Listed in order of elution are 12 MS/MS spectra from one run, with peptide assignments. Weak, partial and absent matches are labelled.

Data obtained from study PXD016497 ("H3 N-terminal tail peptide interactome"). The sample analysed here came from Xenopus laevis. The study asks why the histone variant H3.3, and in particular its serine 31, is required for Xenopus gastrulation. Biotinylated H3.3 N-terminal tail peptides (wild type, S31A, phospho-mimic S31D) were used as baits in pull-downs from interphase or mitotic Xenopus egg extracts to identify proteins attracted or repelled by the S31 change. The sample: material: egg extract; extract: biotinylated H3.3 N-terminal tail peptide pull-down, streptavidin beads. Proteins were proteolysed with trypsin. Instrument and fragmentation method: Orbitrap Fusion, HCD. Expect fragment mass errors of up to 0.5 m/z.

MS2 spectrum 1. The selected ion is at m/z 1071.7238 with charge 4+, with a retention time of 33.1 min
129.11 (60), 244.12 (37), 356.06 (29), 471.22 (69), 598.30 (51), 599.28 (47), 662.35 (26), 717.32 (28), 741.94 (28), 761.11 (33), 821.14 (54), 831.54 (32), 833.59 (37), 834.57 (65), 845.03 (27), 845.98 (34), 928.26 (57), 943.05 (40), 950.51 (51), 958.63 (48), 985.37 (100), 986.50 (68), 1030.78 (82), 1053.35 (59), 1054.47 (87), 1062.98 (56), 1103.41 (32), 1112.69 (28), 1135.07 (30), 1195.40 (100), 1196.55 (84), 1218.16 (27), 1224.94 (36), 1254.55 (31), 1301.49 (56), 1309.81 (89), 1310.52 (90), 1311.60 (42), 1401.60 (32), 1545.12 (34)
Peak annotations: 717.32 (y5) | 831.54 (y6 +N) | 928.26 (y7 +P) | 985.37 (y8 +G) | 1195.40 (y10 +PL) | 1310.52 (y11 +D) | 1309.81 (b24^2) | 1545.12 (b28^2) | 1218.16 (y33-H2O^3) | 986.50 (y8+i) | 1196.55 (y10+i) | 1311.60 (y11+i)
Peptide call: EEKPEKEGEEKTDSGVETQNSDGNPEEDPLGPNTYYDR picked at isotope +1
Conf.: possible, 55%
Other candidates: none

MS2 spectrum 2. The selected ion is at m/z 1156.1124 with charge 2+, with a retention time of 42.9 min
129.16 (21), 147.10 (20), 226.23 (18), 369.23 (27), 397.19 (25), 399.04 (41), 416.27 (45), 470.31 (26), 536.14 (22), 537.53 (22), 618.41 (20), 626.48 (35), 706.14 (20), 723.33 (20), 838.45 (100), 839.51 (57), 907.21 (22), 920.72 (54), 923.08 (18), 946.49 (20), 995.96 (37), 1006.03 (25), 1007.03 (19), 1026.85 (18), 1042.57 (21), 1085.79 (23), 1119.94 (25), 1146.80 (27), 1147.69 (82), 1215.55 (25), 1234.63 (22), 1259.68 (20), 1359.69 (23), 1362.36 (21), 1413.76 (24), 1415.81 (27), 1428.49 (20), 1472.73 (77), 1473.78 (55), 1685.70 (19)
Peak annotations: 416.27 (y3 +LQR) | 1215.55 (y10) | 1359.69 (y12 +GS) | 1472.73 (y13 +I) | 920.72 (y16^2 +RPD) | 1006.03 (y18^2 +LG) | 470.31 (b5) | 626.48 (b6 +R) | 723.33 (b7 +P) | 838.45 (b8 +D) | 1146.80 (parent-H2O^2) | 839.51 (b8+i) | 1473.78 (y13+i)
Peptide call: LVSLGRPDIGSSQQAQQELQR picked at isotope +1
Conf.: probable, 90%
Other candidates: none
Molecular formula: C96H164N32O34
Intensity explained: 46%
Cleavages seen: 8 of 20
From protein: Nuclear pore complex protein Nup155 (nup155.L, Q7ZWL0)
Residues: 741-761
Species: Xenopus laevis

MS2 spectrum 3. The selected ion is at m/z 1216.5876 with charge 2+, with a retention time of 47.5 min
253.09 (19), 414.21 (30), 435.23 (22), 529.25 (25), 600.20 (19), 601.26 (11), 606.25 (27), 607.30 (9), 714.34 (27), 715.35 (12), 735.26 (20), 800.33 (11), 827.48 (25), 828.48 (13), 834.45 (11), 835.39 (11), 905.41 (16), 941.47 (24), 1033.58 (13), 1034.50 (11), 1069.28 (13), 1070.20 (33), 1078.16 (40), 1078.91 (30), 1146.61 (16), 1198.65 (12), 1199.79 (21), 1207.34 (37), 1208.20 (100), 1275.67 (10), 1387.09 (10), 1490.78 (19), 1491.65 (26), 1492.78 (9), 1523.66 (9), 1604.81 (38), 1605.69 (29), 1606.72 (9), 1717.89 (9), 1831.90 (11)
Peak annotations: 435.23 (y3 +PYR) | 606.25 (y5 +GN) | 735.26 (y6 +E) | 834.45 (y7 +V) | 905.41 (y8 +A) | 1033.58 (y9 +Q) | 1146.61 (y10 +L) | 1275.67 (y11 +E) | 1490.78 (y14 +GGT) | 1604.81 (y15 +N) | 1717.89 (y16 +I) | 1831.90 (y17 +N) | 1078.16 (y20^2 +HDA) | 414.21 (b3 +LYH) | 529.25 (b4 +D) | 600.20 (b5 +A) | 714.34 (b6 +N) | 827.48 (b7 +I) | 941.47 (b8 +N) | 1207.34 (parent-H2O^2) | 607.30 (y5+i) | 715.35 (b6+i) | 828.48 (b7+i) | 1605.69 (y15+i)
Peptide call: LYHDANINGGTELQAVEGNPYR picked at isotope +1
Conf.: confident, 99%
Other candidates: none
Molecular formula: C105H159N31O36
Intensity explained: 60%
Cleavages seen: 15 of 21

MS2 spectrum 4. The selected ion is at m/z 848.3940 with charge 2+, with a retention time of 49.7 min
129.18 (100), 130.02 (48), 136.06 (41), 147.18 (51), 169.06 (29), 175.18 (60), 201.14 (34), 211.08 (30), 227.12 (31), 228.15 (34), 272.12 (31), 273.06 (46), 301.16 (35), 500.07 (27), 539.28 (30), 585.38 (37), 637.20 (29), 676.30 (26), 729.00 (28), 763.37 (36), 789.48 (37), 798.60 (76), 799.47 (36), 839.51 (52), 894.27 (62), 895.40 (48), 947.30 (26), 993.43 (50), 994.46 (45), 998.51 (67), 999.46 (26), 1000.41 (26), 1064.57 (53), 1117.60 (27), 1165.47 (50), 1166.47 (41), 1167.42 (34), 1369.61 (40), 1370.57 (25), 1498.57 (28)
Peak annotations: 175.18 (y1 +R) | 676.30 (y6) | 763.37 (y7 +S) | 894.27 (y8 +M) | 993.43 (y9 +V) | 1064.57 (y10 +A) | 1165.47 (y11 +T) | 1369.61 (y13 +GF) | 1498.57 (y14 +E) | 798.60 (y15^2 +P) | 169.06 (a2) | 1166.47 (y11+i) | 1370.57 (y13+i)
Peptide call: VPEGFTAVMSANNSDR picked at isotope +1
Conf.: confident, 99%
Other candidates: none
Molecular formula: C70H111N21O26S
Intensity explained: 35%
Cleavages seen: 10 of 15

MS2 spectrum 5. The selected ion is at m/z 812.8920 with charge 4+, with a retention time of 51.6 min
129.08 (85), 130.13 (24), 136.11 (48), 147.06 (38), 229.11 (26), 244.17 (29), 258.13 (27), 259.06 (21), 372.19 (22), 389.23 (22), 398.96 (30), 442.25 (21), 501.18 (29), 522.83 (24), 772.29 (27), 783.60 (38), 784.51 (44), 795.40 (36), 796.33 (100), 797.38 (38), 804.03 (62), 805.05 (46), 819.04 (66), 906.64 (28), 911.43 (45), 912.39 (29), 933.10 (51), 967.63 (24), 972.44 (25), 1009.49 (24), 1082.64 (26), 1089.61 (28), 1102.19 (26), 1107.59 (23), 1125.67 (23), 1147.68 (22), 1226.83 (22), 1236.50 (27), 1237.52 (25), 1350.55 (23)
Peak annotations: 147.06 (y1 +K) | 229.11 (y3^2 +YF) | 796.33 (y6 +PNQ) | 398.96 (y6^2) | 911.43 (y7 +D) | 1125.67 (y9 +TL) | 783.60 (b13^2) | 522.83 (b13^3) | 819.04 (b14^2 +A) | 933.10 (b16^2 +ID) | 1226.83 (b21^2) | 129.08 (y1-H2O) | 1107.59 (y9-H2O or a9) | 1236.50 (b10 or y10-H2O) | 136.11 (Y immonium) | 797.38 (y6+i) | 912.39 (y7+i)
Peptide call: HKEQNEKLQTEEAAIDEETLDPNQYFK picked at isotope +1
Conf.: probable, 90%
Other candidates: none
Molecular formula: C140H215N37O52
Intensity explained: 52%
Cleavages seen: 8 of 26
From protein: Lysine--tRNA ligase (kars1.S, Q7ZWY9)
Residues: 65-91
Species: Xenopus laevis

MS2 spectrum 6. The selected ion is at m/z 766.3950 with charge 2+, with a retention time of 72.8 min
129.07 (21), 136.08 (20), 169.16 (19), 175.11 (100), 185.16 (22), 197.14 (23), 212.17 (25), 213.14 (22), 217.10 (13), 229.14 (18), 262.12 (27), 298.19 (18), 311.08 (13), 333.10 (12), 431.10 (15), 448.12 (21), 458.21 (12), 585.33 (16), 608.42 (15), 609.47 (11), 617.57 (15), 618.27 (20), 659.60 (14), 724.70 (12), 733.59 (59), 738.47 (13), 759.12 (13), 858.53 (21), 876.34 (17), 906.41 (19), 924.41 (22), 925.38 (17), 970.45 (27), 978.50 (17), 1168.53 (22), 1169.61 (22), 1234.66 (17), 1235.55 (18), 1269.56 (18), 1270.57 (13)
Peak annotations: 175.11 (y1 +R) | 738.47 (y6) | 924.41 (y8 +SV) | 1234.66 (y11 +PNV) | 618.27 (y11^2) | 197.14 (b2 +VP) | 298.19 (b3 +T) | 608.42 (b6 +PNV) | 906.41 (y8-H2O) | 169.16 (a2)
Peptide call: VPTPNVSVVDLTC(+31.99)R
Conf.: unlikely, 30%
Other candidates: none

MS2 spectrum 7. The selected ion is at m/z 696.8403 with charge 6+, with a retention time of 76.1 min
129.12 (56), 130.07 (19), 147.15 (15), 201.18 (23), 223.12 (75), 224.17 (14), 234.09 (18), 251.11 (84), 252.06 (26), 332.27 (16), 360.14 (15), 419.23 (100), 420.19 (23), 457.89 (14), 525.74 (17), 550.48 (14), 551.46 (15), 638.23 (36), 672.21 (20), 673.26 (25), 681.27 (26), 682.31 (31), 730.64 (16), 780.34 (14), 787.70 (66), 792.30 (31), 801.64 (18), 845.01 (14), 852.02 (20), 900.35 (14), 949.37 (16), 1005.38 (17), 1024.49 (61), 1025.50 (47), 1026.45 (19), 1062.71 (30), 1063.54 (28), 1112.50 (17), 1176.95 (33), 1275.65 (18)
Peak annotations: 419.23 (y3 +PFR) | 681.27 (y5 +FD) | 780.34 (y6 +V) | 1025.50 (y9 +GGM) | 1112.50 (y10 +S) | 682.31 (y13^2 +GGH) | 787.70 (y15^2 +PL) | 845.01 (y16^2 +D) | 251.11 (b2 +HL) | 638.23 (b11^2) | 852.02 (b15^2) | 792.30 (b22^3) | 234.09 (b2-NH3) | 223.12 (a2) | 900.35 (b16^2 or b25^3) | 420.19 (y3+i) | 1026.45 (y9+i)
Peptide call: HLPSRLPAWTDPHGHPPYGAADLDPLGGHSGGMVFDPFR picked at isotope +1
Conf.: probable, 90%
Other candidates: none
Molecular formula: C190H272N54O52S
Intensity explained: 55%
Cleavages seen: 12 of 38

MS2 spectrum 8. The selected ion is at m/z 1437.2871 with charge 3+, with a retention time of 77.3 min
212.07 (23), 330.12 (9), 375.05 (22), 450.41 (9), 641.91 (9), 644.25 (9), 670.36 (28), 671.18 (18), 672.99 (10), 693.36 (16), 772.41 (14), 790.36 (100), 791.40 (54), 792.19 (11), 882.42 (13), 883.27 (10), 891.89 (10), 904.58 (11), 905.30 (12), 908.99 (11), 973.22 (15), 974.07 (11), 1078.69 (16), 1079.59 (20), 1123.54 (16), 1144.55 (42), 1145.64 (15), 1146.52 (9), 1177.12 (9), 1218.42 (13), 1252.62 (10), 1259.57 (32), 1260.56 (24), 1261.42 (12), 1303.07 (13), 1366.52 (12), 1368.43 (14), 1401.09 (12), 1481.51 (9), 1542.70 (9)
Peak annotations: 693.36 (y6) | 790.36 (y7 +P) | 904.58 (y8 +N) | 891.89 (y16^2) | 973.22 (y17^2 +Y) | 1078.69 (y19^2 +PN) | 670.36 (b6) | 882.42 (b8 +PD) | 1144.55 (b10 +YV) | 1259.57 (b11 +D) | 908.99 (b16^2) | 330.12 (y3-H2O) | 772.41 (y7-H2O) | 791.40 (y7+i) | 1145.64 (b10+i) | 1260.56 (b11+i)
Peptide call: HGVDFNPDYVDPTEETSSYPNYPTASDDYQNPPFTNSK picked at isotope +1
Conf.: probable, 85%
Other candidates: none
Molecular formula: C190H262N46O70
Intensity explained: 58%
Cleavages seen: 11 of 37
From protein: Synaptogyrin (LOC108701016, A0A1L8ETQ3)
Residues: 171-208
Species: Xenopus laevis

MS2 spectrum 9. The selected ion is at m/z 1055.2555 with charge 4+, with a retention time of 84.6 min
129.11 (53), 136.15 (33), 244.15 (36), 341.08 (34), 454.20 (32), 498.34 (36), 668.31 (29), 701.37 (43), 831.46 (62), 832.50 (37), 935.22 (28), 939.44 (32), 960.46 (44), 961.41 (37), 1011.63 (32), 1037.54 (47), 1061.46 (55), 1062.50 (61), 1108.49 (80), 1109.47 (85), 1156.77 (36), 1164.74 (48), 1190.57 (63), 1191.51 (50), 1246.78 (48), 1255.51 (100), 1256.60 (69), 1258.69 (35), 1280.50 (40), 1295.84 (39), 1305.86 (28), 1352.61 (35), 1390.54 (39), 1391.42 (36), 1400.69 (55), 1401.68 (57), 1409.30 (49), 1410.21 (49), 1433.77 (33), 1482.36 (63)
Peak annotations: 498.34 (y4) | 668.31 (y6 +GL) | 831.46 (y7 +Y) | 960.46 (y8 +E) | 1061.46 (y9 +T) | 1190.57 (y10 +E) | 1400.69 (y12 +PL) | 1164.74 (y20^2) | 1280.50 (y34^3) | 1037.54 (b9) | 1255.51 (b11 +AF) | 1409.30 (b25^2) | 129.11 (y1-H2O) | 935.22 (y16-H2O^2) | 1108.49 (b10 or b20^2) | 1352.61 (b12 or b24^2) | 136.15 (Y immonium) | 832.50 (y7+i) | 1191.51 (y10+i) | 1256.60 (b11+i) | 1401.68 (y12+i)
Peptide call: KYSDLTSLEAFPSSSIYPTKDEENNPLETEYGLSTYK picked at isotope +1
Conf.: likely, 70%
Other candidates: KYSDLTSLEAFPSSSIYPTKDEENN(+0.98)PLETEYGLSTYK [unlikely, 5%]

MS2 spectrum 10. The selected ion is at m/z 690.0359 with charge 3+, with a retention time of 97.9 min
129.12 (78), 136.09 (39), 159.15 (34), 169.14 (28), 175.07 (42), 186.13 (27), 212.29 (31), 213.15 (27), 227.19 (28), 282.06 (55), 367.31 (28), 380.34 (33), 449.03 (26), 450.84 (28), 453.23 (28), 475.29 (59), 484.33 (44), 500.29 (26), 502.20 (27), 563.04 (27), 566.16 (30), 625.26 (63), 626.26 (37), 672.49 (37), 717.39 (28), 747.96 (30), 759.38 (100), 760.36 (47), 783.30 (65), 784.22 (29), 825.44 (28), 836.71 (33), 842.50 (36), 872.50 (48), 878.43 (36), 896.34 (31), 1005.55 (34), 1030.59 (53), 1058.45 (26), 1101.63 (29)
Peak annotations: 759.38 (y7) | 380.34 (y7^2) | 872.50 (y8 +L) | 1030.59 (y10 +SA) | 1101.63 (y11 +A) | 625.26 (b5) | 783.30 (b7 +SA) | 896.34 (b8 +L) | 449.03 (b8^2) | 484.33 (b9^2 +A) | 563.04 (b11^2 +AS) | 878.43 (b8-H2O) | 129.12 (a1 or y1-H2O) | 136.09 (Y immonium) | 760.36 (y7+i) | 784.22 (b7+i)
Peptide call: RYAVC(+31.99)SALAASALPALIMSK
Conf.: unlikely, 35%
Other candidates: none

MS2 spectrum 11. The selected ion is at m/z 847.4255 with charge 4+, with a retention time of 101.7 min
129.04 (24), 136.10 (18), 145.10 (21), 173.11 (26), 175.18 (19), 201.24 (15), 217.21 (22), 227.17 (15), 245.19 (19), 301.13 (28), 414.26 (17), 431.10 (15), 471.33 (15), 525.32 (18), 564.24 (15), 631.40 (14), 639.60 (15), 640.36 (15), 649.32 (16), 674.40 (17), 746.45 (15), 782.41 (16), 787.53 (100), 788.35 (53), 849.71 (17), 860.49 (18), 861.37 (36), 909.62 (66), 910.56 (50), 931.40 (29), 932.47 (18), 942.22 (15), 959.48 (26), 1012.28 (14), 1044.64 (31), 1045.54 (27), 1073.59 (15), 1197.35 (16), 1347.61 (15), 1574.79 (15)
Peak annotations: 175.18 (y1 +R) | 631.40 (y5) | 746.45 (y6 +D) | 860.49 (y7 +N) | 931.40 (y8 +A) | 1044.64 (y9 +I) | 1347.61 (y12 +GFV) | 674.40 (y12^2) | 861.37 (y15^2 +FPE) | 909.62 (y16^2 +P) | 959.48 (y17^2 +V) | 173.11 (b2 +TA) | 301.13 (b3 +Q) | 414.26 (b4 +I) | 787.53 (b7 +IEM) | 145.10 (a2) | 788.35 (b7+i) | 932.47 (y8+i)
Peptide call: TAQIIEMLHADMNVPFPEGFVIANDVDNKR picked at isotope +2
Conf.: confident, 98%
Other candidates: none
Molecular formula: C149H234N40O46S2
Intensity explained: 57%
Cleavages seen: 14 of 29

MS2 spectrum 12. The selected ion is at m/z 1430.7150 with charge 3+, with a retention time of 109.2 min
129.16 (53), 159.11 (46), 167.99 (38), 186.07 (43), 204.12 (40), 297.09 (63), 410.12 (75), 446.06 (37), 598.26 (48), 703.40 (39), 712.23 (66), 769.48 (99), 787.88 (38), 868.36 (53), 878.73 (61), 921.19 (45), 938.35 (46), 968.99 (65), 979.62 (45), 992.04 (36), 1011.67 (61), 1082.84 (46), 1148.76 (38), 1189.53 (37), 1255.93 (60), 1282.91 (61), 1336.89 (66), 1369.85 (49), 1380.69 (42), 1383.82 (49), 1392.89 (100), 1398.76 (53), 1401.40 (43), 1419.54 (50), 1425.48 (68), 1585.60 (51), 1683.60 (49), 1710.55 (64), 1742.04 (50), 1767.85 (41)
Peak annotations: 598.26 (y5) | 712.23 (y7 +GG) | 769.48 (y8 +G) | 1011.67 (y10 +EL) | 1255.93 (y12 +DE) | 1767.85 (y17) | 186.07 (b2 +QG) | 703.40 (b6) | 159.11 (W immonium)
Peptide call: QGQIIYTWQGDDSTKDEITASAILSAQLDEELGGGPVQVR picked at isotope +1
Conf.: possible, 60%
Other candidates: none